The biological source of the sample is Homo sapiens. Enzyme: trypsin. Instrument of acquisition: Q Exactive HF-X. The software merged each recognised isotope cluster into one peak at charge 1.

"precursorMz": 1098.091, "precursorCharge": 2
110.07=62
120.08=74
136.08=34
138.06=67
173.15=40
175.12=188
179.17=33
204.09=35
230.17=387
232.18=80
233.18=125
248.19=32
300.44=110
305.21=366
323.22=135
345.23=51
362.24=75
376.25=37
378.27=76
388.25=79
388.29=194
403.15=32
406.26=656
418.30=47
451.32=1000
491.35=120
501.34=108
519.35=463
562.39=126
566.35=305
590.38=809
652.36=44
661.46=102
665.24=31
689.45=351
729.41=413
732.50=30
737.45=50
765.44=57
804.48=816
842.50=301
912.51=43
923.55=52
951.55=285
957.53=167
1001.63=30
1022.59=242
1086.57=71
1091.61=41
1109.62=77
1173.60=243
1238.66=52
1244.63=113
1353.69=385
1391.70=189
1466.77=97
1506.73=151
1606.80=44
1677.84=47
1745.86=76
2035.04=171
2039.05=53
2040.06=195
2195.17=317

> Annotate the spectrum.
[(451.32, "y1 +K[TMTpro]"), (566.35, "y2 +D"), (729.41, "y3 +Y"), (842.50, "y4 +I"), (957.53, "y5 +D"), (1086.57, "y6 +E"), (1173.60, "y7 +S"), (1244.63, "y8 +A"), (1391.70, "y9 +F"), (1506.73, "y10 +D"), (406.26, "b1 +[TMTpro]-T"), (519.35, "b2 +I"), (590.38, "b3 +A"), (689.45, "b4 +V"), (804.48, "b5 +D"), (951.55, "b6 +F"), (1022.59, "b7 +A"), (1109.62, "b8 +S"), (1238.66, "b9 +E"), (1353.69, "b10 +D"), (1466.77, "b11 +I"), (501.34, "b2-H2O"), (1091.61, "b8-H2O"), (378.27, "a1"), (491.35, "a2"), (562.39, "a3"), (661.46, "a4"), (923.55, "a6"), (2195.17, "parent"), (403.15, "internal ASED"), (120.08, "imm. F"), (136.08, "imm. Y"), (305.21, "cleaved tag")]

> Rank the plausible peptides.
[TMTpro]-TIAVDFASEDIYDK[TMTpro]
Probability: 99%